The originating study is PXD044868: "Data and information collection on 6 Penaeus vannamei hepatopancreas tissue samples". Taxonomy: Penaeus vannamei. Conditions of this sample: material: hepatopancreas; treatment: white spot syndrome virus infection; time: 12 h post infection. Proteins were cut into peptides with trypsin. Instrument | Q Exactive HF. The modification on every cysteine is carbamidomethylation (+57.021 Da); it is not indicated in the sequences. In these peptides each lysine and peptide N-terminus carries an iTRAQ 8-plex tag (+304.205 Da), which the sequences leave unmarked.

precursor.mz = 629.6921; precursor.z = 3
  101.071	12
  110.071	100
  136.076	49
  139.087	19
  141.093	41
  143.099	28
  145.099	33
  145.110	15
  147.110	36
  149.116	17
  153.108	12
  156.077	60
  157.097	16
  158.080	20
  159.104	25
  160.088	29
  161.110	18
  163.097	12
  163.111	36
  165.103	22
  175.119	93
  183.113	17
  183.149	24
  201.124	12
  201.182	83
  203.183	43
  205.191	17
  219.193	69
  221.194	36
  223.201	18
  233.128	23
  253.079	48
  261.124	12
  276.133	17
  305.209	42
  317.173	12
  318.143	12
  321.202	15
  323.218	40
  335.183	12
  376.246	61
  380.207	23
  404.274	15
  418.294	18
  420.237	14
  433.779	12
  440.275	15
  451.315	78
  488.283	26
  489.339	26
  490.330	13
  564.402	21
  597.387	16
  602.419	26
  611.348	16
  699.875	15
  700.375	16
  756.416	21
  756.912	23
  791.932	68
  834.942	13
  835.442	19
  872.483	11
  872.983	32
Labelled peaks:
175.12	y1
488.28	y4
380.21	y6^2+
699.88	y12^2+
756.42	y13^2+
376.25	b1
489.34	b2
602.42	b3
101.07	immonium Q
700.38	y12^2+ 13C
756.91	y13^2+ 13C
Proposed sequence: AILVSPQDRDAIER
Posterior probability: 0.55
Lower-ranked matches: something else (prob. 0.45)
Neutral mass: 1886.054 Da